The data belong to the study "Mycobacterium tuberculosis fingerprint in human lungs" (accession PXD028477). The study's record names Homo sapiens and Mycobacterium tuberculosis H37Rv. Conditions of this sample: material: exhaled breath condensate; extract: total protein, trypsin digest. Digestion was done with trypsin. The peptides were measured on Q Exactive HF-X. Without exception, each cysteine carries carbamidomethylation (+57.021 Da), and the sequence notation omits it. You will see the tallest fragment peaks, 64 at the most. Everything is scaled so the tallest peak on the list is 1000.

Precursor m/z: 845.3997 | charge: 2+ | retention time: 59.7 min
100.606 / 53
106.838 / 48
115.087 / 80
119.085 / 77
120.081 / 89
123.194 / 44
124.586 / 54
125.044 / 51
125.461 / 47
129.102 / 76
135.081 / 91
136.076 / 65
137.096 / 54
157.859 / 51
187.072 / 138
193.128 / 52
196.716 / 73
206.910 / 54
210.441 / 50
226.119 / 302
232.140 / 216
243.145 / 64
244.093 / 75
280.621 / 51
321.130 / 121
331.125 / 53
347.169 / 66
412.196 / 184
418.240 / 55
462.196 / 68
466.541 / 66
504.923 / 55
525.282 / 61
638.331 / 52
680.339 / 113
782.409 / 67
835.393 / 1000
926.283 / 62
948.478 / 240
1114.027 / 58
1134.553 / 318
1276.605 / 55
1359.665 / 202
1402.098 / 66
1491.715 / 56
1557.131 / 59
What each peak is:
m/z 232.140: y2
m/z 347.169: y3
m/z 462.196: y4
m/z 835.393: y7
m/z 948.478: y8
m/z 1134.553: y9
m/z 1359.665: y11
m/z 680.339: y11(2+)
m/z 187.072: b2
m/z 244.093: b3
m/z 331.125: b4
m/z 226.119: int(PQ)
m/z 412.196: int(PQW)
m/z 525.282: int(PQWL)
m/z 136.076: immonium Y
First choice: DAGSPQWLPIYDDGR [0.99]
Chemical formula: C75H108N20O25
Theoretical neutral mass: 1688.7794 Da
Matched intensity: 62%
Bonds covered: 9 of 14
Taxon: Mycobacterium tuberculosis
Measured neutral mass: 1688.785 Da
Order not fixed by the main ion series: D1-A2, P5-Q6, P9-Y11, G14-R15